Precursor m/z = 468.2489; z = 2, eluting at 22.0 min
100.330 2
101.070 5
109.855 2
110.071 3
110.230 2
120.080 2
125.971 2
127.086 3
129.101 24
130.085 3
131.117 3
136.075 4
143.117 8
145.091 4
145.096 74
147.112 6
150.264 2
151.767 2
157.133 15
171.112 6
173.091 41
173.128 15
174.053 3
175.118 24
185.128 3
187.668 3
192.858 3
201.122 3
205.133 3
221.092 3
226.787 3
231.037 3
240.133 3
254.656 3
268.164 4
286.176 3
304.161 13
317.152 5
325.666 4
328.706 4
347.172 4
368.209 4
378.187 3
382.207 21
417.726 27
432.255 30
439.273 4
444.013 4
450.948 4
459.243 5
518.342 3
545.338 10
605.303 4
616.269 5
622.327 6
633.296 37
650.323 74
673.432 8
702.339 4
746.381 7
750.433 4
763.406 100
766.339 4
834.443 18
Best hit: TAIW[Dioxidation]KER (90%)
Modified residues: dioxidation on W4 | Precursor mass error: -4.3 ppm | Explained intensity: 72% | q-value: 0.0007 | Protein match: RagB/SusD domain protein (Fjoh_3524, A5FE35) | Species: Flavobacterium johnsoniae | Observed mass: 934.483 Da | Residues the ladder does not order: none
Interpreted peaks: 175.118 = y1 | 304.161 = y2 | 432.255 = y3 | 650.323 = y4 | 325.666 = y4(2+) | 763.406 = y5 | 382.207 = y5(2+) | 834.443 = y6 | 417.726 = y6(2+) | 173.091 = b2 | 286.176 = b3 | 633.296 = y4-NH3 | 317.152 = y4-NH3(2+) | 746.381 = y5-NH3 | 268.164 = b3-H2O | 145.096 = a2 | 459.243 = parent-H2O(2+) | 157.133 = int(AI-CO) | 185.128 = int(AI) | 347.172 = int(W[Dioxidation]K)

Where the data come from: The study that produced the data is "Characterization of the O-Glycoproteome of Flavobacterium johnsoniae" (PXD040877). Source organism: Flavobacterium johnsoniae UW101. Sample conditions: strain: UW101; extract: SDS-PAGE gel bands, trypsin digest. The protein sample was treated with trypsin for digestion. Instrument = Orbitrap Fusion Lumos.